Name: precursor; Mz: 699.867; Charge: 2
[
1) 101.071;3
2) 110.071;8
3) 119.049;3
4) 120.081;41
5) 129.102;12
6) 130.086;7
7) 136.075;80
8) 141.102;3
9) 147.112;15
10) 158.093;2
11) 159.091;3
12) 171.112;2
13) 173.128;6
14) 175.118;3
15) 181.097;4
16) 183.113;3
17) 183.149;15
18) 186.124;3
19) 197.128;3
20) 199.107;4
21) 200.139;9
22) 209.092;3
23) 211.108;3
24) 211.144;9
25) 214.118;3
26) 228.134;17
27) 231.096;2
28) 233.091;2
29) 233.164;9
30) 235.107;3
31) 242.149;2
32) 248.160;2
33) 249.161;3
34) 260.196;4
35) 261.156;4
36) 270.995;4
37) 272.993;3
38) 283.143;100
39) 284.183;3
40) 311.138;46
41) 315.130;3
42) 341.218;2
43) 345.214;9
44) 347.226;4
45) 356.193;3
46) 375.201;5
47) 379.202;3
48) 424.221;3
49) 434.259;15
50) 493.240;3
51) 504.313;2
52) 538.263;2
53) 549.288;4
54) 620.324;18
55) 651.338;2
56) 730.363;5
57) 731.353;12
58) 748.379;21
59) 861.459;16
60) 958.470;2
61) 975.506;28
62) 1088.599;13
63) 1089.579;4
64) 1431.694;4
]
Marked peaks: 147.112 y1 +K, 260.196 y2 +L, 347.226 y3 +S, 434.259 y4 +S, 549.288 y5 +D, 620.324 y6 +A, 748.379 y7 +Q, 861.459 y8 +I, 975.506 y9 +N, 1088.599 y10 +L, 311.138 b2 +YF, 424.221 b3 +L, 538.263 b4 +N, 651.338 b5 +I, 129.102 y1-H2O, 130.086 y1-NH3, 730.363 y7-H2O, 731.353 y7-NH3, 958.470 y9-NH3, 283.143 a2, 200.139 internal LN-CO, 228.134 internal LN, 242.149 internal IQ, 315.130 internal QAD, 341.218 internal LNI, 356.193 internal NIQ, 375.201 internal FLN, 101.071 imm(Q), 120.081 imm(F), 136.075 imm(Y)
Putative IDs:
- YFLNIQADSSLK	0.99
Calculated mass: 1397.7191 Da | Bond coverage: 10 of 11 | Protein: NADH:ubiquinone oxidoreductase intermediate-associated protein 30 domain-containing protein (DASC09_021150, A0AAV5QK95) | Position in protein: 141-152

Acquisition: Sample species: Saccharomycopsis capsularis. Conditions of this sample: strain: CBS5638; material: cells; treatment: sporulation; time: 24 days; medium: YM agar. Protease for the digest: trypsin. The measurements were made on Q Exactive. The software merged each recognised isotope cluster into one peak at charge 1.